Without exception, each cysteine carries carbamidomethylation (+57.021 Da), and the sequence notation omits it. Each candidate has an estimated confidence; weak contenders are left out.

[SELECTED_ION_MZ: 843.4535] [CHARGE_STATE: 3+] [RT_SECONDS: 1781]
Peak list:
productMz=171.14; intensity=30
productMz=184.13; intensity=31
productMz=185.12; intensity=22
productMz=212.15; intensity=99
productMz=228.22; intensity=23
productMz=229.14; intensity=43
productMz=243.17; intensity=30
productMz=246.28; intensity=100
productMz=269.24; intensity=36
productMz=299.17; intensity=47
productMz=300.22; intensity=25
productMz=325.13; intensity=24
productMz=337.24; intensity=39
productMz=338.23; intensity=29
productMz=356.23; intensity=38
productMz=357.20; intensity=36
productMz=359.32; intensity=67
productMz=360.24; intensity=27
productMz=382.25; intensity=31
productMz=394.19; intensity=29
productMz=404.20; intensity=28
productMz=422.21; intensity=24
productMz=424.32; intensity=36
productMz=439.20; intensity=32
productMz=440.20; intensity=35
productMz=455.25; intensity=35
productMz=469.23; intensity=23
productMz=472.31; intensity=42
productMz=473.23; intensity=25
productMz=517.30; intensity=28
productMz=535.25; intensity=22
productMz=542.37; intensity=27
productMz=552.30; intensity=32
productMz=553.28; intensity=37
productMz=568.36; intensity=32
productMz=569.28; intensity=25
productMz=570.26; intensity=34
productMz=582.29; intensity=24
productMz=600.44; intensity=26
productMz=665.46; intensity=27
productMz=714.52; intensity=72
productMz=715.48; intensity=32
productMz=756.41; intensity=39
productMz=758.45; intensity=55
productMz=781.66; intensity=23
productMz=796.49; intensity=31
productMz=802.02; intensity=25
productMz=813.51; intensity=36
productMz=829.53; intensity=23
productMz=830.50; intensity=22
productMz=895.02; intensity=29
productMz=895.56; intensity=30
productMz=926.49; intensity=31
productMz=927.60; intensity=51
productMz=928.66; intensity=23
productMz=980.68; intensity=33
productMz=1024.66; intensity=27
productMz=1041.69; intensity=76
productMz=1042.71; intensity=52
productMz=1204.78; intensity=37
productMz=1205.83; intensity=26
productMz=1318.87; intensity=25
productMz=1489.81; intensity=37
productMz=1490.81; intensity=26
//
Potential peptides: {"LGPNSTGIADLGNNYNNVNKLIVK": "99%"}
Modified residues: none | Molecular formula: C110H182N32O36 | Calculated mass: 2527.3395 Da | Matched intensity: 49% | Backbone bonds with an ion: 17 of 23 | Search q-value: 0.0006 | Stretches of unproven order: L1-G2, P3-N4, G7-I8, A9-D10, G12-N13, V23-K24
Annotated peaks: 246.28 -> y2 | 1041.69 -> y9 | 714.52 -> y6 | 359.32 -> y3 | 1042.71 -> y9 iso1 | 927.60 -> y8 | 472.31 -> y4 | 1489.81 -> y13 | 1204.78 -> y10 | 553.28 -> b6-NH3 | 813.51 -> y7 | 570.26 -> b6 | 715.48 -> y6 iso1 | 552.30 -> b6-H2O | 382.25 -> b4 | 926.49 -> b10 | 171.14 -> b2 | 895.02 -> y16++ | 542.37 -> a6 | 1024.66 -> y9-NH3 | 600.44 -> y5 | 1490.81 -> y13 iso1 | 1205.83 -> y10 iso1 | 802.02 -> y14++ | 1318.87 -> y11 | 469.23 -> b5 | 228.22 -> y2-H2O | 928.66 -> y8 iso1 | 535.25 -> y14+++

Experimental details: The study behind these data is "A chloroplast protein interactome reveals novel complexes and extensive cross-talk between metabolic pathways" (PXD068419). Biological source: Chlamydomonas reinhardtii. The sample: material: cells; genotype: expressing Venus-3xFLAG-tagged chloroplast protein; treatment: anti-FLAG affinity purification; medium: TP medium, air bubbling, 150 umol photons m-2 s-1 light; extract: FLAG pull-down eluate, in-gel tryptic digest. The proteins underwent trypsin digestion. Instrument used: Orbitrap Fusion Lumos. Fragment tolerance: 0.5 m/z.